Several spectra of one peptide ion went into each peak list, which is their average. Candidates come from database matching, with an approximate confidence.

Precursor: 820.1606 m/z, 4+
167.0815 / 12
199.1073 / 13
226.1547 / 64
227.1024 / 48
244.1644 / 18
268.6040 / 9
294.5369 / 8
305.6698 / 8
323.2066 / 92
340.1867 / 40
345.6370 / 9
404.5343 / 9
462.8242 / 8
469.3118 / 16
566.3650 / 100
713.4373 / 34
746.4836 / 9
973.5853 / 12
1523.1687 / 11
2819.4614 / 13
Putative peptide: SCDKTHTC[+57.0215]PPC[+57.0215]PAPELLGGPSVFLFPPKPK
Confidence: weak
Ion assignments:
m/z 226.1547: y_2-18
m/z 244.1644: y_2
m/z 323.2066: internal-PPK
m/z 340.1867: internal-PEL
m/z 469.3118: y_4
m/z 566.3650: y_5
m/z 713.4373: y_6
m/z 973.5853: y_8

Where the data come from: For these spectra the fragmentation method was HCD.